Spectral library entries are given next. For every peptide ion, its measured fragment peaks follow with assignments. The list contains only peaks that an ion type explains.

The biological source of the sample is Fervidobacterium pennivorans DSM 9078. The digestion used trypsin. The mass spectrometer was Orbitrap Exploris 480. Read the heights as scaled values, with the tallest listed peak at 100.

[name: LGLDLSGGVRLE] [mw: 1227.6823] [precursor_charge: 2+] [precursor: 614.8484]
143.118	26 a2
171.113	31 b2
284.199	6 b3
371.230	6 a4
399.224	26 b4
573.335	8 y5
630.357	46 y6
717.389	100 y7
830.473	51 y8
945.498	63 y9
1058.583	10 y10
1115.604	24 y11
Conf.: 99%

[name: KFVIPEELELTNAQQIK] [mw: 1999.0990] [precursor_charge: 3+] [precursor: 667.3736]
120.081	100 imm F
129.102	87 y1-H2O
130.086	17 y1-NH3
147.113	42 y1
260.198	14 y2
328.160	11 internal AQQ
356.145	55 internal PEE
371.231	15 y3-NH3
372.176	10 internal EEL
375.238	10 b3
388.255	17 y3
460.327	11 a4
469.233	28 internal IPEE
488.322	52 b4
516.313	14 y4
587.351	33 y5
701.391	40 y6
711.358	20 internal PEELEL
714.416	20 b6
747.886	10 y13-H2O 2+
802.447	64 y7
843.465	52 b7
915.523	31 y8
956.546	24 b8
1085.590	36 b9
Conf.: 99%

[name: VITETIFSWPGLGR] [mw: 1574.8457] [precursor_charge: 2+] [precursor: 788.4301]
120.081	100 imm F
175.119	20 y1
185.164	55 a2
213.160	38 b2
228.134	9 internal GLG
232.141	9 y2
296.197	11 b3-H2O
314.207	9 b3
482.269	10 y5-NH3
499.299	56 y5
526.285	18 b5-H2O
772.411	49 y7
779.433	8 precursor-H2O 2+
919.476	98 y8
1032.568	32 y9
1133.608	38 y10
1262.656	21 y11
1363.695	43 y12
Conf.: 99%